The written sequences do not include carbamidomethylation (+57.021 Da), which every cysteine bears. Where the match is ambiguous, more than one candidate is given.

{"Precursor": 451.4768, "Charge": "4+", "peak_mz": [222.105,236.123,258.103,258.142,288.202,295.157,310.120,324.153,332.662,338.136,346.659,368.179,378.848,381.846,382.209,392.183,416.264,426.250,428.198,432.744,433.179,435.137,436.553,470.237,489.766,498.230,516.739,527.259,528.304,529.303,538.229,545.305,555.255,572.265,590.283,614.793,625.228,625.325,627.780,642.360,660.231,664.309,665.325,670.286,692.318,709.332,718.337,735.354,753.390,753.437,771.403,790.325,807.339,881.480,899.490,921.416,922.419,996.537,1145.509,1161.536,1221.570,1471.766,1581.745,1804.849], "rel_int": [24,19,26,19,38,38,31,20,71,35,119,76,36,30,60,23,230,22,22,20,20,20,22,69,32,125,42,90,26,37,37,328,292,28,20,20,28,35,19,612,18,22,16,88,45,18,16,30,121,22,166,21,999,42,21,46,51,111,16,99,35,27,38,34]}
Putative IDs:
1. (+26.02)-RGEEGHDPKEPEQLR (confidence 0.85)
PTMs: an acetaldehyde adduct on the N-terminus
Monoisotopic mass: 1801.8707 Da
Backbone bonds with an ion: 10 of 14
Taxon: Homo sapiens
Neutral mass: 1801.878 Da
Assigned peaks: 807.339 [b7+] | 642.360 [y5+] | 545.305 [y4+] | 555.255 [b5+] | 416.264 [y3+] | 771.403 [y6+] | 498.230 [b4+] | 753.390 [y6-H2O+] | 346.659 [b6++] | 996.537 [y8+] | 1161.536 [b10+] | 527.259 [a5+] | 470.237 [a4+] | 692.318 [b6+] | 516.739 [b9++] | 881.480 [y7-H2O+] | 288.202 [y2+] | 538.229 [b5-NH3+] | 625.325 [y5-NH3+] | 489.766 [y8-H2O++] | 572.265 [b10-H2O++] | 790.325 [b7-NH3+] | 899.490 [y7+] | 709.332 [y12-NH3++]

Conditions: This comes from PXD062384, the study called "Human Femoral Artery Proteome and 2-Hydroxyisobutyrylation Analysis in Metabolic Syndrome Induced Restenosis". The sample material stems from Homo sapiens. The proteins had been digested by trypsin. For these measurements the instrument was timsTOF Pro. Fragment m/z values are singly charged equivalents where a charge could be assigned, and as recorded otherwise.